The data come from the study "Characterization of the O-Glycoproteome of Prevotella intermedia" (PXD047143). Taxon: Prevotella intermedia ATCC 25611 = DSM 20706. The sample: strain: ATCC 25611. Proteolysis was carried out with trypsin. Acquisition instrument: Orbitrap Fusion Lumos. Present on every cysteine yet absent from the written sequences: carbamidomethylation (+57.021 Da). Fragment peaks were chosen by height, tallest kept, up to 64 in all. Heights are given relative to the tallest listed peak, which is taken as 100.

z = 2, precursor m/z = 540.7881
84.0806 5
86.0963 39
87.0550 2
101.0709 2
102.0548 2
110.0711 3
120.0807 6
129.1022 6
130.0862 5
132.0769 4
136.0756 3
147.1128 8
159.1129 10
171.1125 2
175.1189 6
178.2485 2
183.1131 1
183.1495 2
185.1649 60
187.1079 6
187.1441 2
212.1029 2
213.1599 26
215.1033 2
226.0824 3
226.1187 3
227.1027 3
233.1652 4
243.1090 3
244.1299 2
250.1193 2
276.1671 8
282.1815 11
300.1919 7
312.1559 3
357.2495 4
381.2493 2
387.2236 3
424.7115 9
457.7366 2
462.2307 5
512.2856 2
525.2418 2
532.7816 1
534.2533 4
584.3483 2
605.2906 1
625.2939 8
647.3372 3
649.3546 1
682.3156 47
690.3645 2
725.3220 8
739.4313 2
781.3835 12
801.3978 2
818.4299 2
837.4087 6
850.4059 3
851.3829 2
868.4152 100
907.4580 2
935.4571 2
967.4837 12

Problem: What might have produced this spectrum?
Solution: IVSVGYGETR
Reliability: 99%

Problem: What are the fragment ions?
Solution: 175.1189 -> y1; 276.1671 -> y2; 462.2307 -> y4; 625.2939 -> y5; 682.3156 -> y6; 781.3835 -> y7; 868.4152 -> y8; 967.4837 -> y9; 213.1599 -> b2; 300.1919 -> b3; 850.4059 -> y8-H2O; 851.3829 -> y8-NH3; 282.1815 -> b3-H2O; 381.2493 -> b4-H2O; 185.1649 -> a2; 159.1129 -> int(VS-CO); 187.1079 -> int(VS); 226.1187 -> int(SVG-H2O); 244.1299 -> int(SVG); 86.0963 -> Imm-L/I; 102.0548 -> Imm-E; 136.0756 -> Imm-Y